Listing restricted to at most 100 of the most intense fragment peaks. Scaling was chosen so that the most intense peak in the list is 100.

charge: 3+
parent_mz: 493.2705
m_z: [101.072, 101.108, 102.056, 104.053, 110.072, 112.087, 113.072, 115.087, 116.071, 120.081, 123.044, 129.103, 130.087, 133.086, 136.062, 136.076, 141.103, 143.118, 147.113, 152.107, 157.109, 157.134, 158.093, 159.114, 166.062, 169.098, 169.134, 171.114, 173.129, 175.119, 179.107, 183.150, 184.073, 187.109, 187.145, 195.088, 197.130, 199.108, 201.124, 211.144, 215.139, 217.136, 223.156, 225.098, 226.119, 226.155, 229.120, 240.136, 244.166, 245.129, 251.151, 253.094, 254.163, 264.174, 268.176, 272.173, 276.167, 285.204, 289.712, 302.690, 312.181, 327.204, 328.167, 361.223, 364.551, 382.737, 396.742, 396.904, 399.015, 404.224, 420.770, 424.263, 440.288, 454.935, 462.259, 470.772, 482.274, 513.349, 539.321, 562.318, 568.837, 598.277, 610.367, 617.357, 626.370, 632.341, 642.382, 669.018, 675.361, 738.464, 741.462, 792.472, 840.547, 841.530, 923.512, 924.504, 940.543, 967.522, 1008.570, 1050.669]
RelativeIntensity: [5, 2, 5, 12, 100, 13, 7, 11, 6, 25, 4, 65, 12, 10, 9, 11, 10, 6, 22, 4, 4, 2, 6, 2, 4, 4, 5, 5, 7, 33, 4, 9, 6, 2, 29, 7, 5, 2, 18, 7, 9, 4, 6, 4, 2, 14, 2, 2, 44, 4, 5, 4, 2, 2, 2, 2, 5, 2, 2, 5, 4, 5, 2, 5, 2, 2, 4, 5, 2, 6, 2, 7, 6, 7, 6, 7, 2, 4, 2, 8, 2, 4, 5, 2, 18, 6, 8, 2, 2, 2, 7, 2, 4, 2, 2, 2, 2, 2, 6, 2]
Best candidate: KKRPLDAMLT(+79.97)PK, probability 99%
PTMs: phosphorylation on T10
Calculated mass: 1476.7888 Da
Explained intensity: 33%
Bonds covered: 6 of 11
Source protein: Mitotic spindle checkpoint component mad3 (NCU10043, V5IRN2)
Residues: 431-442
Organism: Neurospora crassa
Order not shown by the fragments: R3-D6, A7-M8, L9-T10
Labelled peaks: b2 2+ (129.103), y2 (244.166), y1 (147.113), y11-H3PO4 2+ (626.370), y2-H2O (226.155), immonium R-NH3 (112.087), y1-NH3 (130.087), immonium M (104.053), y10-H3PO4 2+ (562.318), b8 2+ (470.772), y4-H3PO4 (440.288), b8-NH3 2+ (462.259), y3-H3PO4 (327.204), b6-NH3 2+ (361.223), b7-NH3 2+ (396.742), a1 (101.108), b8-NH3 (923.512), b10-H3PO4 2+ (568.837), b8 (940.543), b7-NH3 (792.472), y9-H3PO4 (967.522), internal RPLD (482.274), b6 (738.464), b11-H3PO4 2+ (617.357), y11 2+ (675.361)

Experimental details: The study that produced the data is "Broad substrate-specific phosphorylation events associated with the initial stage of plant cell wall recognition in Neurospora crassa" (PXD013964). Species: Neurospora crassa. Recorded for this sample: strain: FGSC 2489; genotype: wild type; medium: Vogel's salts, pre-grown on 2% sucrose; treatment: glucomannodextrins; dose: 2 mM; time: 2 minute; extract: IMAC phosphopeptide enrichment. Digestion of the proteins employed trypsin. For these measurements the instrument was Q Exactive.